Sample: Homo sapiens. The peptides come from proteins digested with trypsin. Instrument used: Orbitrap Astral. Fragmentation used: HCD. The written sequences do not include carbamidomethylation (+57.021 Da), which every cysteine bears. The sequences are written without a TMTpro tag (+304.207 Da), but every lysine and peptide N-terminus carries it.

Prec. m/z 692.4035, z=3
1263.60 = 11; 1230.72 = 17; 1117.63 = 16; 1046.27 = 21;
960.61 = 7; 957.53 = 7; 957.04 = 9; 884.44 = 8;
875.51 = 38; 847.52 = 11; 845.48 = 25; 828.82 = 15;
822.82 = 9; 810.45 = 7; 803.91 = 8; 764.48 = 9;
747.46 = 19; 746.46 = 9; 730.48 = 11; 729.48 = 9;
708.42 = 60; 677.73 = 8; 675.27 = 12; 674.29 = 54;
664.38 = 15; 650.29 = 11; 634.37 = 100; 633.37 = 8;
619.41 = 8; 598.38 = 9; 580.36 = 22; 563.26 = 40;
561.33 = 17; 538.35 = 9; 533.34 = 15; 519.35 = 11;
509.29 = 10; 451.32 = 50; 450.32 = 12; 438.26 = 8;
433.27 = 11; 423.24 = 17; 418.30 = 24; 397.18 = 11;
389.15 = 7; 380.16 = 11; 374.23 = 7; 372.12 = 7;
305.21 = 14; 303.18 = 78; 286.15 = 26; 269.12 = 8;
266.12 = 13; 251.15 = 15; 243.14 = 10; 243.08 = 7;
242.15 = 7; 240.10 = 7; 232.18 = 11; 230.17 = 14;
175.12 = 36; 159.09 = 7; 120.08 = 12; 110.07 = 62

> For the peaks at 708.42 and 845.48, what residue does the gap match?
A gap of 137.06 fits histidine (H), residue mass 137.06.

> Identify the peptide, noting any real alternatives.
LTDIQIELHQEK
Confidence in the match: confident
Other candidates: n/a

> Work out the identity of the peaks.
b3: 634.37
imm(H): 110.07
y3: 708.42
y1: 451.32
b5: 875.51
y4: 845.48
b1: 418.30
y2: 580.36
b4: 747.46
b8: 1230.72
y4++: 423.24
b7: 1117.63
intact tag: 305.21
a5: 847.52
b2: 519.35

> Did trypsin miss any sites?
None.

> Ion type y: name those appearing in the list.
y1, y2, y3 and y4.

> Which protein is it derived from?
Janus kinase and microtubule-interacting protein 2 (JAKMIP2, Q96AA8), residues 30 to 41.